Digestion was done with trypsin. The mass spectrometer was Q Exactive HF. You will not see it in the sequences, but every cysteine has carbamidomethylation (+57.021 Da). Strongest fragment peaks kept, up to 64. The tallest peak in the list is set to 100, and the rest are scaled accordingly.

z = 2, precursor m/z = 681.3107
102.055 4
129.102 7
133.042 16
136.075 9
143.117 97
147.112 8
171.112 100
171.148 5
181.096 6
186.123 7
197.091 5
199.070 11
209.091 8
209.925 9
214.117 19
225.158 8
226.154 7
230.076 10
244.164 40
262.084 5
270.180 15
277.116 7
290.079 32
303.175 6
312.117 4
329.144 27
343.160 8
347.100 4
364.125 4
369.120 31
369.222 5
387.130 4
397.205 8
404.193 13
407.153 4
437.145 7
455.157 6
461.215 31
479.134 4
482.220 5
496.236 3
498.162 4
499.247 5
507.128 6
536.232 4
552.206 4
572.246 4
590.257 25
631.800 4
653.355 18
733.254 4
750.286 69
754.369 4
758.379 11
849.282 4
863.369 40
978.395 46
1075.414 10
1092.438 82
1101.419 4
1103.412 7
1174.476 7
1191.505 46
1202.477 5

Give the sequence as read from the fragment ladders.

The precursor at m/z 681.3107 with charge 2+ has a neutral mass of 1360.607 Da.

y series, reading in from the C-terminus, initial value water plus a proton (19.018):
y1 147.112: +128.094 = K
y2 244.164: +97.052 = P
y3 404.193: +160.029 = C(+57.02)
y4 461.215: +57.022 = G
y5 590.257: +129.042 = E
y6 750.286: +160.029 = C(+57.02)
y7 863.369: +113.083 = L/I
y8 978.395: +115.026 = D
y9 1092.438: +114.043 = N
y10 1191.505: +99.067 = V
Step from the last y ion to MH+: 170.11 = a gap consistent with A + V, or G + L/I

b-ion series, N-terminus onward, starting at 1.007 (a proton):
b2 171.112: +170.105 = a gap consistent with A + V, or G + L/I
b3 270.180: +99.068 = V
b5 499.247: +229.067 = a gap consistent with D + N

Partial sequence: {170.105}VNDLCEGCPK. Each L may be isoleucine.

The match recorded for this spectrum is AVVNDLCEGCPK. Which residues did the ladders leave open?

170.105 Da is AV, whose residues add up to 170.106.
The peptide's calculated mass is 1360.612 Da.

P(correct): 0.99
Marked peaks: E immonium = 102.055, y1-H2O = 129.102, C(cam) immonium = 133.042, a2 = 143.117, y1 = 147.112, b2 = 171.112, internal VN-CO = 186.123, internal VN = 214.117, y2-H2O = 226.154, internal ND = 230.076, y2 = 244.164, internal CE-CO = 262.084, b3 = 270.180, internal CE = 290.079, internal VND = 329.144, internal NDL = 343.160, internal CEG = 347.100, y3 = 404.193, y4 = 461.215, b5-NH3 = 482.220, b5 = 499.247, internal CEGC = 507.128, y5-H2O = 572.246, y5 = 590.257, y6-NH3 = 733.254, y6 = 750.286, y7 = 863.369, y8 = 978.395, y9-NH3 = 1075.414, y9 = 1092.438, b10-NH3 = 1101.419, y10-NH3 = 1174.476, y10 = 1191.505